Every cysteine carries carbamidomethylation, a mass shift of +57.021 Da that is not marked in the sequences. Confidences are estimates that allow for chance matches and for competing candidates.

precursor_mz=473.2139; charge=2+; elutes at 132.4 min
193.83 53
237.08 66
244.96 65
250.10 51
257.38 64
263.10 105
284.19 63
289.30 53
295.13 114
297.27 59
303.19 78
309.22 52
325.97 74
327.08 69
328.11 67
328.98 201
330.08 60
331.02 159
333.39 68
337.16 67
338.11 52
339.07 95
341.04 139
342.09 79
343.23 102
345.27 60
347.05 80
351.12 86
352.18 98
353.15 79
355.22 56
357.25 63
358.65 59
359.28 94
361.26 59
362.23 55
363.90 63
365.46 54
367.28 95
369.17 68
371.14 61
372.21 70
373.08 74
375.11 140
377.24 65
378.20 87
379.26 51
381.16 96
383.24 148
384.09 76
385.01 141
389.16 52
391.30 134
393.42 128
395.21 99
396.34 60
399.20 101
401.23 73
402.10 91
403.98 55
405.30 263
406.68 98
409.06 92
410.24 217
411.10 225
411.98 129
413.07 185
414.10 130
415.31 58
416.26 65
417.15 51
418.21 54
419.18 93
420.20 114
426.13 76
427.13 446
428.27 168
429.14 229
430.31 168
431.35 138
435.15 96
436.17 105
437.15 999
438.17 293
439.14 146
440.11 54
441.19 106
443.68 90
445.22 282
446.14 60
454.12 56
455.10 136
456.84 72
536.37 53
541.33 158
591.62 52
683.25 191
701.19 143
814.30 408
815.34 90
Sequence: DFFMCLL
ID confidence: good, 90%
PTMs: only the fixed ones
Molecular formula: C44H64N8O11S2
Theoretical neutral mass: 944.4136 Da
Error: -0.4 ppm
Intensity explained: 14%
Source protein: 1,3-beta-glucan synthase component bgs4 (bgs4, O74475)
Position in protein: 232-238
Organism: Schizosaccharomyces pombe
Measured neutral mass: 944.413 Da
Fragment ions:
- b2, 263.10
- y3, 405.30
- b3, 410.24
- y4, 536.37
- b4, 541.33
- y5 or b5-18, 683.25
- b5, 701.19
- b6, 814.30
- b6 iso1, 815.34

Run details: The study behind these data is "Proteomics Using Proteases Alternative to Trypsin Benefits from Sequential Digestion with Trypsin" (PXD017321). The sample comes from Schizosaccharomyces pombe OY26. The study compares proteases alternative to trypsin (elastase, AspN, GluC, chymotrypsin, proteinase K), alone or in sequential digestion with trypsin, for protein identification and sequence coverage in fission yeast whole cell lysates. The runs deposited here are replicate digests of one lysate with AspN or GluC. Cells lysed in RIPA with protease inhibitors, short in-gel run on 4-12% Bis-Tris gel, reduction/alkylation, in-gel digestion (AspN or GluC, 16 h), C18 StageTip desalting; nanoLC C18 110 min gradient, Orbitrap Elite, top-20 CID in ion trap. Experimental condition: strain: oy26; material: whole cell lysate; extract: in-gel digest with AspN. The proteins had been digested by Asp-N. Fragmentation by CID; spectra measured on LTQ Orbitrap Elite. Fragment m/z values are accurate only to about 0.5.